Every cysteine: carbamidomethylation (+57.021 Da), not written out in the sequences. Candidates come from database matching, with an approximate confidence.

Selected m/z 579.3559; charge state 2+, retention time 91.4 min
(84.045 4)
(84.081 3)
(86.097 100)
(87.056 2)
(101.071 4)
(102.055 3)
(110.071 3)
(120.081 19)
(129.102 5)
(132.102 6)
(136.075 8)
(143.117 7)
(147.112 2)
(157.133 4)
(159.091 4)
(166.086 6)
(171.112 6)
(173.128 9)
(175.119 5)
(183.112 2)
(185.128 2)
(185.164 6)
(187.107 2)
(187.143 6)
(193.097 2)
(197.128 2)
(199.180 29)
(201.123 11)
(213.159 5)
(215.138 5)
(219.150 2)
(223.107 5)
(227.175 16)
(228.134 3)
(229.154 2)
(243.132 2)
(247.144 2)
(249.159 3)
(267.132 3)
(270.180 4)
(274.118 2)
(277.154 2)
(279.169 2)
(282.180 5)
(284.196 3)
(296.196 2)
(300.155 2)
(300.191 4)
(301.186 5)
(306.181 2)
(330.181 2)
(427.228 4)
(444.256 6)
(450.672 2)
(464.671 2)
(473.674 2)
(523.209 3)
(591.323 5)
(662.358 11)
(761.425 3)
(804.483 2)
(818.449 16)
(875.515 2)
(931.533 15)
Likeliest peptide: IIIGVAFPTAR
How sure: 0.99
Formula: C55H92N14O13 | Theoretical neutral mass: 1156.6968 Da | Precursor error: +0.4 ppm | Explained intensity: 60% | Protein's organism: Danio rerio
Peak identities:
m/z 175.12: y(1)
m/z 444.26: y(4)
m/z 591.32: y(5)
m/z 662.36: y(6)
m/z 761.43: y(7)
m/z 818.45: y(8)
m/z 931.53: y(9)
m/z 227.18: b(2)
m/z 427.23: y(4)-NH3
m/z 199.18: a(2)
m/z 143.12: internal IG-CO
m/z 171.11: internal IG
m/z 228.13: internal GVA
m/z 270.18: internal IGV
m/z 284.20: internal IIG
m/z 86.10: immonium L/I
m/z 120.08: immonium F

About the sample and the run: Sample species: Danio rerio. Larvae lysed, TCA/acetone precipitation, urea, DTT reduction, iodoacetamide alkylation, trypsin digestion, C18 ZipTip cleanup; Easy-nLC II nanoLC on C18 column coupled to Q Exactive, data-dependent top17, 140 min gradient. Digestion was done with trypsin. Instrument = Q Exactive.